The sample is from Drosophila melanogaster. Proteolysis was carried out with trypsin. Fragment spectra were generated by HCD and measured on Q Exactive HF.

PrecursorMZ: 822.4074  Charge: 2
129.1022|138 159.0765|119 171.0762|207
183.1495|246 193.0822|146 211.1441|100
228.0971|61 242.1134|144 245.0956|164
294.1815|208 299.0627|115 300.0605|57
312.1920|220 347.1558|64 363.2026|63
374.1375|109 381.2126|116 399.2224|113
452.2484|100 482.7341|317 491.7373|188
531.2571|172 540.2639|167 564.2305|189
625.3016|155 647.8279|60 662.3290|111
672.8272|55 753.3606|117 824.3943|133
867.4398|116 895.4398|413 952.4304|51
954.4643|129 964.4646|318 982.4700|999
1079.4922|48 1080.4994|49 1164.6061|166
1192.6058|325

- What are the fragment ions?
  - y_2, 193.0822
- y_7, 662.3290
- b_5, 625.3016
- b_6, 753.3606
- b_7, 824.3943
- b_8, 895.4398
- b_9, 982.4700
- b_9^2+, 491.7373
- b_10^2+, 540.2639
- b_11, 1192.6058
- b_9-H2O, 964.4646
- b_9-H2O^2+, 482.7341
- b_10-H2O^2+, 531.2571
- a_8, 867.4398
- a_11, 1164.6061
- AS internal, 159.0765
- PI-CO internal, 183.1495
- PI internal, 211.1441
- PIT-H2O internal, 294.1815
- PIT internal, 312.1920
- TSAS internal, 347.1558
- SPIT internal, 399.2224

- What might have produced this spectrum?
  RPQQDQAASPITSASS
Est. probability: 99%
Also possible: n/a